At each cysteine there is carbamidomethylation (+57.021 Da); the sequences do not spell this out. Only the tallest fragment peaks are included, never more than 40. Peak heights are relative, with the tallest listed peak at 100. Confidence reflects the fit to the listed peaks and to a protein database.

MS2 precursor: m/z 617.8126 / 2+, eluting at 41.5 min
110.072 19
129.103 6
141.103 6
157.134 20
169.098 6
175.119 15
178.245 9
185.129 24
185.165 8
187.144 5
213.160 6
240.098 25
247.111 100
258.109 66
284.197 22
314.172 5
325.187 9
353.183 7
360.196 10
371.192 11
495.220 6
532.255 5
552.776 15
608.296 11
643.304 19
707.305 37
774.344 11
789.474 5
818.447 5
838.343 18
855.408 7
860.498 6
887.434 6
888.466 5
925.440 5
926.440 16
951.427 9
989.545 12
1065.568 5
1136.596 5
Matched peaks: 495.220 is y4; 707.305 is y6; 838.343 is y7; 951.427 is y8; 185.129 is b2; 284.197 is b3; 129.103 is y1-H2O; 643.304 is y6-CH4SO; 774.344 is y7-CH4SO; 887.434 is y8-CH4SO; 157.134 is a2
Best match: AIVIMPDNM[Oxidation]SK (0.99)
Modifications: oxidation on M9; Molecular formula: C52H91N13O17S2; Calculated monoisotopic mass: 1233.6097 Da; Precursor mass error: +0.7 ppm; Matched intensity: 30%; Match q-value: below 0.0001; Precursor neutral mass: 1233.611 Da; Residues the ladder does not order: A1-I2, P6-D7, N8-K11

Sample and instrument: Derived from Moorella thermoacetica ATCC 39073. Sample details: strain: ATCC 39073. The protease here was trypsin. Peptides were fragmented with HCD and the spectra were recorded on Orbitrap Fusion Lumos.